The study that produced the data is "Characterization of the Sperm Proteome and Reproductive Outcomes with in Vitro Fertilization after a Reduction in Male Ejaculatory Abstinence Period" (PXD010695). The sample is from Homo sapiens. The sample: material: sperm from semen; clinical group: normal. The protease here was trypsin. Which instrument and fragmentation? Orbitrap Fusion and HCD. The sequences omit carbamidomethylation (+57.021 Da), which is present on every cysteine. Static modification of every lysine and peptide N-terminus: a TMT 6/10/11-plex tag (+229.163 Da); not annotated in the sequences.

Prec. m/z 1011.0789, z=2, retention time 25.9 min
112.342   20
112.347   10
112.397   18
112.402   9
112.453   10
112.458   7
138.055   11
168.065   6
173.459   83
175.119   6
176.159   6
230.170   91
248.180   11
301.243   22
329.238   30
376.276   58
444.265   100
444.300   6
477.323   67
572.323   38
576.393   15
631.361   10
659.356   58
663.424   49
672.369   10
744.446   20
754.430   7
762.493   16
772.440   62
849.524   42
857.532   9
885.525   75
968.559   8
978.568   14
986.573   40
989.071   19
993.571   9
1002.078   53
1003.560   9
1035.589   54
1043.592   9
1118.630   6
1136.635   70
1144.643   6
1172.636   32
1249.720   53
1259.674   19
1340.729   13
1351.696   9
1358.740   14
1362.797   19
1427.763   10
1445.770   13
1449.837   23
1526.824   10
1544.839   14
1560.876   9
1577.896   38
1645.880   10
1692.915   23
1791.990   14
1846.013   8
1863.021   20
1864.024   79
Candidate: VDQSILTGESVSVTK, very strong
Modified residues: only the fixed ones; Theoretical neutral mass: 2020.1458 Da; Explained intensity: 78%; Bonds covered: 14 of 14; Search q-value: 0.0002; From protein: Sarcoplasmic/endoplasmic reticulum calcium ATPase 3 (ATP2A3, Q93084); Protein's organism: Homo sapiens; Precursor neutral mass: 2020.143 Da; Residues whose order the peaks leave open: none
Fragment matches: 230.17: intact tag, 301.24: a(1), 329.24: b(1), 376.28: y(1), 444.27: b(2), 477.32: y(2), 572.32: b(3), 576.39: y(3), 631.36: a(4), 659.36: b(4), 663.42: y(4), 744.45: a(5), 754.43: b(5)-H2O, 762.49: y(5), 772.44: b(5), 849.52: y(6), 857.53: a(6), 885.53: b(6), 968.56: b(7)-H2O, 978.57: y(7), 986.57: b(7), 1002.08: parent-H2O++, 1035.59: y(8), 1043.59: b(8), 1118.63: y(9)-H2O, 1136.64: y(9), 1144.64: a(9), 1172.64: b(9), 1249.72: y(10), 1259.67: b(10), 1340.73: b(11)-H2O, 1358.74: b(11), 1362.80: y(11), 1427.76: b(12)-H2O, 1445.77: b(12), 1449.84: y(12), 1526.82: b(13)-H2O, 1544.84: b(13), 1560.88: y(13)-NH3, 1577.90: y(13), 1645.88: b(14), 1692.92: y(14)